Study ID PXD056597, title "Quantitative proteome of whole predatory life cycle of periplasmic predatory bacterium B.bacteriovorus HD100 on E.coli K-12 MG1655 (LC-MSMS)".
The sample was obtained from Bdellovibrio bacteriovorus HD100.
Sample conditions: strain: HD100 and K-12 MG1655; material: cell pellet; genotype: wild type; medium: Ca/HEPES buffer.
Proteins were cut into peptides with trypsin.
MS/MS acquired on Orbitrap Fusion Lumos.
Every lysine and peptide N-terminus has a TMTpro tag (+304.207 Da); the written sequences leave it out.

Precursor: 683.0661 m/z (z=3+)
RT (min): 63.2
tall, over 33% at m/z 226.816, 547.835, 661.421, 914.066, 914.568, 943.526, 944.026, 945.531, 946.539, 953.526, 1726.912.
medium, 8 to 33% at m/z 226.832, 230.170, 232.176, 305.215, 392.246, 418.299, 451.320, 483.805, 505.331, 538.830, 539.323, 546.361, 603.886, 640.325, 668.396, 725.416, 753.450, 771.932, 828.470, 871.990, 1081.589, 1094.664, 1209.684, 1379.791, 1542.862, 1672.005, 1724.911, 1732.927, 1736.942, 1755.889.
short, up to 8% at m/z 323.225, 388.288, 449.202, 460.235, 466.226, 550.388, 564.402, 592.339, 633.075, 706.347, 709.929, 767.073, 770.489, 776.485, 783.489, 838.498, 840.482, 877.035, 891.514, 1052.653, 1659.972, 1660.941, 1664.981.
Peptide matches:
1. SLYGLDQPVYKR (very high, 99%)
PTMs: only the fixed ones
Chemical formula: C82[13C]14H153N19[15N]4O25
Bond coverage: 8 of 11
Neutral mass: 2046.176 Da
Order not shown by the fragments: P8-V9, Y10-R12
Matched peaks: 770.489 = y3; 483.805 = y5++; 1094.664 = y6; 547.835 = y6++; 1209.684 = y7; 1379.791 = y9; 1542.862 = y10; 771.932 = y10++; 828.470 = y11++; 392.246 = b1; 505.331 = b2; 668.396 = b3; 725.416 = b4; 838.498 = b5; 953.526 = b6; 1081.589 = b7; 753.450 = y3-NH3; 539.323 = y6-NH3++; 449.202 = YGLD internal; 305.215 = intact tag